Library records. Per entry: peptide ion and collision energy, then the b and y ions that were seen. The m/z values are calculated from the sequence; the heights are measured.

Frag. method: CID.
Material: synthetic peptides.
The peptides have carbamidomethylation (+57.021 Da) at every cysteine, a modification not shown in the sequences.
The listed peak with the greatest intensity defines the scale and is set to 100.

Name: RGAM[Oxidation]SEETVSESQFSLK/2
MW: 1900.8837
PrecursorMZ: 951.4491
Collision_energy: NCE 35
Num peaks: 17
347.229 14 y(3)
494.297 29 y(4)
648.277 29 b(6)
709.388 71 y(6)
777.320 29 b(7)
778.338 43 b(14)²⁺
838.430 14 y(7)
878.367 29 b(8)
925.463 57 y(8)
977.436 100 b(9)
1064.468 29 b(10)
1125.579 29 y(10)
1193.510 71 b(11)
1254.621 14 y(11)
1280.542 29 b(12)
1408.601 29 b(13)
1555.669 29 b(14)

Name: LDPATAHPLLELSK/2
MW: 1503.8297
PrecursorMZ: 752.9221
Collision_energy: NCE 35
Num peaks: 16
347.229 1 y(3)
498.256 1 b(5)
554.822 3 y(10)²⁺
569.293 3 b(6)
590.340 1 y(11)²⁺
638.867 100 y(12)²⁺
696.380 4 y(13)²⁺
706.352 6 b(7)
799.492 16 y(7)
936.551 12 y(8)
1007.588 6 y(9)
1029.573 1 b(10)
1108.636 5 y(10)
1158.615 2 b(11)
1271.699 2 b(12)
1276.726 1 y(12)

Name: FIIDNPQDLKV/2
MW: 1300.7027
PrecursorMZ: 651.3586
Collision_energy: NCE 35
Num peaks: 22
246.181 8 y(2)
261.160 23 b(2)
359.265 7 y(3)
374.244 6 b(3)
407.227 2 y(7)²⁺
464.740 2 y(8)²⁺
474.292 7 y(4)
489.271 11 b(4)
521.282 15 y(9)²⁺
577.824 21 y(10)²⁺
592.819 100 b(10)²⁺
602.351 13 y(5)
603.314 14 b(5)
699.404 20 y(6)
700.366 5 b(6)
813.446 18 y(7)
828.425 5 b(7)
928.473 24 y(8)
943.452 8 b(8)
1041.557 50 y(9)
1056.536 16 b(9)
1184.631 2 b(10)

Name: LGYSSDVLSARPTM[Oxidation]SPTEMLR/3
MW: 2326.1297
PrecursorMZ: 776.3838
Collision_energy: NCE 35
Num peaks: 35
334.176 4 b(3)
417.213 1 y(7)²⁺
421.208 4 b(4)
490.731 4 y(8)²⁺
508.240 2 b(5)
541.254 2 y(9)²⁺
548.286 1 y(4)
575.299 14 b(11)²⁺
589.781 14 y(10)²⁺
623.267 7 b(6)
623.825 3 b(12)²⁺
667.831 38 y(11)²⁺
674.349 2 b(13)²⁺
703.350 36 y(12)²⁺
722.336 16 b(7)
746.866 94 y(13)²⁺
747.867 24 b(14)²⁺
791.383 2 b(15)²⁺
803.408 100 y(14)²⁺
835.420 13 b(8)
852.942 36 y(15)²⁺
910.456 41 y(16)²⁺
922.452 7 b(9)
953.972 73 y(17)²⁺
954.954 30 b(18)²⁺
980.454 7 y(8)
993.489 4 b(10)
997.488 93 y(18)²⁺
1077.016 1 b(20)²⁺
1079.019 30 y(19)²⁺
1081.502 1 y(9)
1107.530 34 y(20)²⁺
1149.590 10 b(11)
1178.554 21 y(10)
1405.693 1 y(12)

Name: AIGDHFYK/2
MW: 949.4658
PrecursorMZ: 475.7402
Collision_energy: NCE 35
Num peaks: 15
147.113 2 y(1)
185.128 13 b(2)
242.150 1 b(3)
297.655 2 y(4)²⁺
310.176 7 y(2)
357.177 3 b(4)
383.680 36 y(6)²⁺
440.222 25 y(7)²⁺
457.245 8 y(3)
494.236 3 b(5)
594.303 11 y(4)
641.304 6 b(6)
709.330 3 y(5)
766.352 100 y(6)
804.367 9 b(7)